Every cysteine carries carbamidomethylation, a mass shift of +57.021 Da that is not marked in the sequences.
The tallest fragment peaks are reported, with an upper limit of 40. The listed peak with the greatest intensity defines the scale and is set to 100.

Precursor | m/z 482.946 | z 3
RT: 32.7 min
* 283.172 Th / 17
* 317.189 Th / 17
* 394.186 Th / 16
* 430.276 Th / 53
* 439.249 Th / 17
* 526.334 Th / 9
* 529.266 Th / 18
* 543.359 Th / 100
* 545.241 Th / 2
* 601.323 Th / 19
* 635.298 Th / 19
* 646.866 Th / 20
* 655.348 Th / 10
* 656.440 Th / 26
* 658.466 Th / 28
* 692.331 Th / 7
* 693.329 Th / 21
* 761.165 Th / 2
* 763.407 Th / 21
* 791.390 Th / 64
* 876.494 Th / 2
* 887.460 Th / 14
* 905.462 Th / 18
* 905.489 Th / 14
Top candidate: GVDKEYVLLLAAR (prob. 99%)
Modifications: none | Molecular formula: C66H111N17O19 | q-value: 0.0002 | Measured neutral mass: 1445.816 Da | Order not fixed by the main ion series: G1-E5, A11-R13
Annotated peaks: y5 543.359 | b7 791.390 | y4 430.276 | y6 656.440 | b5 529.266 | y3 317.189 | b8-17 887.460 | y5-17 526.334 | b6 692.331

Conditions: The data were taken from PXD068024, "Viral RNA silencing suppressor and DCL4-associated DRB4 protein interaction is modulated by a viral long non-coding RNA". The sample originates from Nicotiana benthamiana. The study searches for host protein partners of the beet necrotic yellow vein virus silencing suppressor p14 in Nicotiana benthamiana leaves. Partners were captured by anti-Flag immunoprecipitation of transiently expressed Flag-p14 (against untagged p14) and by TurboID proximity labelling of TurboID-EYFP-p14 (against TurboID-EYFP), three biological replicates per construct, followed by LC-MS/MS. Experimental condition: material: leaf; treatment: TurboID-EYFP-p14 (bait); extract: streptavidin enrichment of biotinylated proteins; dose: 200 µM biotin; time: 40 h post-infiltration plus 6 h biotin; method: timsTOF Pro 2, DDA. The protein sample was treated with trypsin for digestion.